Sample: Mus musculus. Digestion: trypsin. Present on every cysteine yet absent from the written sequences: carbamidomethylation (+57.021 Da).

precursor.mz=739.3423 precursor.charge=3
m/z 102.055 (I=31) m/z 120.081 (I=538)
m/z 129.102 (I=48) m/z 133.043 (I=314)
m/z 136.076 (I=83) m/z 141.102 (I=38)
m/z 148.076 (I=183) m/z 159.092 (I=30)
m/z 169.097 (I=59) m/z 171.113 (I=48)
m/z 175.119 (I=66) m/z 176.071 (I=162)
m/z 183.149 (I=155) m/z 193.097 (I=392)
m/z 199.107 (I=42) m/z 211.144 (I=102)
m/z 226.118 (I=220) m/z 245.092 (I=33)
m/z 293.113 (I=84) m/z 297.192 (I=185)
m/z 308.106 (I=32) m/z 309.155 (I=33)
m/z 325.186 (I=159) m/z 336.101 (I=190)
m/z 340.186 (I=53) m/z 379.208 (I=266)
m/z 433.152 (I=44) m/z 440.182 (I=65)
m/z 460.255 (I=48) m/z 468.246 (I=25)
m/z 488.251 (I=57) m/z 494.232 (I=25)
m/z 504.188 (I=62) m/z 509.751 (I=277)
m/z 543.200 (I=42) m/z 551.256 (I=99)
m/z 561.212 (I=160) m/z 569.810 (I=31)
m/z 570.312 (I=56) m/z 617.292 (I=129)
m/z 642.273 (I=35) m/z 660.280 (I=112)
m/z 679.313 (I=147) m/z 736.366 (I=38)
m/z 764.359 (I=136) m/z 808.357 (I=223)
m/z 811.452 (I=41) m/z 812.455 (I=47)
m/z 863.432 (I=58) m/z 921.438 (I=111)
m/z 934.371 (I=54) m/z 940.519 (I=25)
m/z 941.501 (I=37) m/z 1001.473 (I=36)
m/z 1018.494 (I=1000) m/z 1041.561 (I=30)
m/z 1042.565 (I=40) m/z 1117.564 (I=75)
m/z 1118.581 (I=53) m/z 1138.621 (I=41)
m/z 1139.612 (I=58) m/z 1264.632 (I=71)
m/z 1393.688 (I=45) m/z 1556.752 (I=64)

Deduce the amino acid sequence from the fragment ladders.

Taking the precursor at m/z 739.3423 with its charge of 3+, we get a neutral mass of 2215.005 Da.

With water plus a proton (19.018) as the starting point, the y ladder from the C-terminus reads:
y1 175.119: +156.101 = R
y3 379.208: +204.089 = possibly F + G (order not shown)
y4 494.232: +115.024 = D
y5 551.256: +57.024 = G
y6 679.313: +128.057 = Q
y7 808.357: +129.044 = E
y8 921.438: +113.081 = L/I
y9 1018.494: +97.056 = P
y10 1117.564: +99.070 = V
y11 1264.632: +147.068 = F
y13 1556.752: +292.120 = possibly E + Y (order not shown)
From the last y ion up to MH+: 659.26 = a gap of unknown composition

Reading the b ions from the N-terminus, with a proton (1.007) as the start:
b1 176.071: +175.064 = F with the terminal +27.99
b2 336.101: +160.030 = C(+57.02)
b3 433.152: +97.051 = P
b4 504.188: +71.036 = A
b5 561.212: +57.024 = G
b6 660.280: +99.068 = V

So far the sequence reads [Formyl]-FCPAGV<gap 292.120>FVPLEQGD<gap 204.089>R, with masses in place of the unread parts. L is written for L/I.

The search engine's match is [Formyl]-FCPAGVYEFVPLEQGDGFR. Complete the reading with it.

YE weighs 292.106, for the gap of 292.120.
GF weighs 204.090, for the gap of 204.089.
Whole peptide: calculated 2215.004 Da, measured 2215.005.

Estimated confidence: 85%
Annotation:
* 1018.494 = y9
* 120.081 = imm(F)
* 133.043 = imm(C(cam))
* 509.751 = y9^2+
* 379.208 = y3
* 808.357 = y7
* 226.118 = internal PAG
* 336.101 = b2
* 148.076 = a1
* 176.071 = b1
* 561.212 = b5
* 325.186 = internal PAGV
* 183.149 = internal PL-CO
* 679.313 = y6
* 617.292 = internal PAGVYE
* 660.280 = b6
* 921.438 = y8
* 211.144 = internal PL
* 551.256 = y5
* 293.113 = internal YE
* 136.076 = imm(Y)
* 1117.564 = y10
* 1264.632 = y11
* 175.119 = y1
* 440.182 = internal YEF
* 1556.752 = y13
* 504.188 = b4
* 169.097 = internal PA
* 488.251 = internal PAGVY
* 934.371 = b8-H2O
* 340.186 = internal PLE
* 433.152 = b3
* 543.200 = b5-H2O
* 141.102 = internal PA-CO
* 1001.473 = y9-NH3
* 642.273 = b6-H2O
* 308.106 = a2
* 102.055 = imm(E)
* 468.246 = internal PLEQ
* 494.232 = y4